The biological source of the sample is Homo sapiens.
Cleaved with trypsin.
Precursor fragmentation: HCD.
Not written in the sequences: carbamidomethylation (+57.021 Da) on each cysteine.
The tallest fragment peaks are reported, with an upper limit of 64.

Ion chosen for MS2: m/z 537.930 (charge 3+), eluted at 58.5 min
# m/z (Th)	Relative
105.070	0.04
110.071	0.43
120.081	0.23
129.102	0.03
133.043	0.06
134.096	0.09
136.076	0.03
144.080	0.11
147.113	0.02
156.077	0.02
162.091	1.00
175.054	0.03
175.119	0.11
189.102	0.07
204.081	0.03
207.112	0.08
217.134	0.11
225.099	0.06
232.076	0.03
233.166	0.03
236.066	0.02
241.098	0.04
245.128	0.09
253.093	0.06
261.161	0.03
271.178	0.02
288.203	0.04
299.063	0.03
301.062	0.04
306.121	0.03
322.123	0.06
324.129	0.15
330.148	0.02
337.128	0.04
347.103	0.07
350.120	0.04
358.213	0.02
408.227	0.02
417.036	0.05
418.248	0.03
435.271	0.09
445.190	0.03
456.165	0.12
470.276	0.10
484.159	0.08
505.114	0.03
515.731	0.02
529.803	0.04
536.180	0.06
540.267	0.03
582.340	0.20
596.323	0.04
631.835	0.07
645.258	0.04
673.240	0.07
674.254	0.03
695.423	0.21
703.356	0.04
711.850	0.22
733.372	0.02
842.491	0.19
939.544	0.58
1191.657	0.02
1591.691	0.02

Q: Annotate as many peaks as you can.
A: {"175.119": "y1", "288.203": "y2", "435.271": "y3", "582.340": "y4", "695.423": "y5", "842.491": "y6", "939.544": "y7", "470.276": "y7++", "596.323": "y9++", "631.835": "y10++", "711.850": "y11++", "350.120": "b2", "536.180": "b4", "673.240": "b5", "337.128": "b5++", "515.731": "b8++", "271.178": "y2-NH3", "418.248": "y3-NH3", "162.091": "a1", "322.123": "a2", "204.081": "int(CA-CO)", "217.134": "int(PF-CO)", "225.099": "int(DH-CO)", "232.076": "int(CA)", "233.166": "int(FL-CO)", "245.128": "int(PF)", "253.093": "int(DH)", "261.161": "int(FL)", "324.129": "int(ADH)", "347.103": "int(CAD)", "358.213": "int(PFL)", "408.227": "int(FLF)", "484.159": "int(CADH)", "110.071": "H immonium", "120.081": "F immonium", "133.043": "C(cam) immonium"}

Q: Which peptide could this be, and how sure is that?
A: (ac)-FCADHPFLFFIR
ID confidence: 0.99